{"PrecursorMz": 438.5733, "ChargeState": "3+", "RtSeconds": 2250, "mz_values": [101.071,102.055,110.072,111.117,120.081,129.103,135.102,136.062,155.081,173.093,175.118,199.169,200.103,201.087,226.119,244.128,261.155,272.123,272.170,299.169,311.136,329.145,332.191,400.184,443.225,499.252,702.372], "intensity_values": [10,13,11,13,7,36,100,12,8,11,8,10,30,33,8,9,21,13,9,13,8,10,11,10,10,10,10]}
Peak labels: 101.071 is imm(Q) | 102.055 is imm(E) | 129.103 is y1-H2O | 173.093 is a2 | 201.087 is b2 | 244.128 is a3 | 261.155 is y2 | 272.123 is b3 | 299.169 is internal AQV | 311.136 is internal EAQ-H2O | 329.145 is internal EAQ | 332.191 is y3 | 400.184 is b4 | 443.225 is y4-NH3 | 499.252 is b5 | 702.372 is y6
Candidate peptides:
1. AEAQVIIEQANK, 99%
Mods: none
Calculated monoisotopic mass: 1312.6987 Da
Mass error: -0.5 ppm
Explained intensity: 51%
Backbone bonds with an ion: 7 of 11
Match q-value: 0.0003
From protein: ATP synthase subunit b (atpF, A6TG40)
Location: 68-79
Protein's organism: Klebsiella pneumoniae
Residues the ladder does not order: A1-E2, I7-Q9, N11-K12

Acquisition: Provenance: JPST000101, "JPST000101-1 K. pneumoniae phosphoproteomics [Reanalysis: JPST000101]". The sample was taken from Klebsiella pneumoniae. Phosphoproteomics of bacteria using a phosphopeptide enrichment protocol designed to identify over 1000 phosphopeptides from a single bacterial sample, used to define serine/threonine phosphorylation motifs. Experimental condition: extract: phosphopeptide enrichment. Protein cleavage by trypsin. Run on TripleTOF 5600.